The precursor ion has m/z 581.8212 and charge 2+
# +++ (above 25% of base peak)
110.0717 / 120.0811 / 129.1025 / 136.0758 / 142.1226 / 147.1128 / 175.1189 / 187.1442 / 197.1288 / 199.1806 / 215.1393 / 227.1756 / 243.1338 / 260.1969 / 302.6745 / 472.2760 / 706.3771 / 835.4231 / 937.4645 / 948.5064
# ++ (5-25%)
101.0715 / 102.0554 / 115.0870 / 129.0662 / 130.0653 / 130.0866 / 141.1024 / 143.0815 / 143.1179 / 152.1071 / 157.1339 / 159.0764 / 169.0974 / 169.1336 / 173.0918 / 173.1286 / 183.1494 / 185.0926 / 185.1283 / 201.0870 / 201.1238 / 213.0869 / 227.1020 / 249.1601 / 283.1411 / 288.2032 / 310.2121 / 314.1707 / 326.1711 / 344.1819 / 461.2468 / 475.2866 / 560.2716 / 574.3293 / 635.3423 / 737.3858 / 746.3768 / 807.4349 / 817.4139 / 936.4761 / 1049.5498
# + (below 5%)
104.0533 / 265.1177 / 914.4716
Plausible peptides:
* ITLEAYPDLK (99%)
Mods: none; Monoisotopic mass: 1161.6281 Da; Mass error: -0.3 ppm; Matched intensity: 44%; Backbone bonds with an ion: 8 of 9; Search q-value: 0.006; Neutral mass: 1161.628 Da
Peaks accounted for: y1 = 147.11, y2 = 260.20, y4 = 472.28, y5 = 635.34, y6 = 706.38, y7 = 835.42, y8 = 948.51, y9 = 1049.55, b2 = 215.14, y1-H2O = 129.10, y1-NH3 = 130.09, y7-H2O = 817.41, b2-H2O = 197.13, b3-H2O = 310.21, a2 = 187.14, internal LEA = 314.17, internal PDL = 326.17, internal TLE = 344.18, immonium E = 102.06, immonium Y = 136.08

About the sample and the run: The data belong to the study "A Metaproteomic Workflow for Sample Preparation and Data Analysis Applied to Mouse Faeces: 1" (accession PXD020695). Experimental condition: organism: mouse gut metagenome; material: faeces. Proteins were digested with trypsin. Run on Q Exactive HF, fragmented with HCD.